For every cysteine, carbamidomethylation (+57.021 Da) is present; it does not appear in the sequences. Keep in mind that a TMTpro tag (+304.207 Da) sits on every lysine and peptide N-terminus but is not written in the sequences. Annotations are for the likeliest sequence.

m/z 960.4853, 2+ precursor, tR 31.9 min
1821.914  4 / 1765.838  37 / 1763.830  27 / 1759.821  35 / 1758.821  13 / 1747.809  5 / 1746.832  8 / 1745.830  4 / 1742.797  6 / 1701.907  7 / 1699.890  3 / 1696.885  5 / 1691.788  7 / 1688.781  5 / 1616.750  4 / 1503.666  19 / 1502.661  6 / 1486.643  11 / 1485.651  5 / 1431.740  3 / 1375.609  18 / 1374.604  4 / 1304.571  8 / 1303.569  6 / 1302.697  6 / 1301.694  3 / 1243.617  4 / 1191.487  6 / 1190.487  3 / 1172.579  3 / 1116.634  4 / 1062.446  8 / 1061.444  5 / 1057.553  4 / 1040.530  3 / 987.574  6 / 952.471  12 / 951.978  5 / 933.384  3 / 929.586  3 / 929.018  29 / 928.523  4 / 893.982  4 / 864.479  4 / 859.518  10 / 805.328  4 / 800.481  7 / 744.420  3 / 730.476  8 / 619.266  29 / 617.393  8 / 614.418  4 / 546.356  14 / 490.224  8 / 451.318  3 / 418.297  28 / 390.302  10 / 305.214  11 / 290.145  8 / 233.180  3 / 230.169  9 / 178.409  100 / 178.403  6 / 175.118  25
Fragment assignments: y1 175.118; y2 290.145; y4 490.224; y5 619.266; y7 805.328; y8 933.384; y9 1061.444; y10 1190.487; y11 1303.569; y12 1374.604; y13 1502.661; b1 418.297; b2 546.356; b3 617.393; b4 730.476; b5 859.518; b6 987.574; b9 1301.694; b13 1745.830; y13-NH3 1485.651; a1 390.302; intact tag 305.214; y11 isotope 1304.571; b13 isotope 1746.832
Putative IDs: {"IQALQ(+0.98)QQADEAEDR": "confident"}
Molecular formula: C73[13C]7H131N21[15N]2O31; Calculated mass: 1918.9557 Da; Bond coverage: 11 of 13; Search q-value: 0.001; Protein: Tropomyosin alpha-4 chain (TPM4, P67936); Position in protein: 14-27; Observed mass: 1918.956 Da; Residues whose order the peaks leave open: A8-D9, A11-E12

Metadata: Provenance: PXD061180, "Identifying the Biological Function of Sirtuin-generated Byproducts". Sample from Homo sapiens. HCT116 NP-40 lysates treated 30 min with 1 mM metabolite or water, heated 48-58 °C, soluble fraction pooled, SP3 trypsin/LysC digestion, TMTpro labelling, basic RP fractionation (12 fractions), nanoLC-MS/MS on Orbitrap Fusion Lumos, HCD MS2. Sample details: strain: HCT116; material: cell lysate; extract: soluble fraction after 48-58 °C heat gradient; multiplexed treatments: water control, O-acetyl-ADP-ribose, ADP-ribose, nicotinamide, NAD, AMP (1 mM each). Cleaved with trypsin. Recorded with HCD fragmentation (instrument: Orbitrap Fusion Lumos).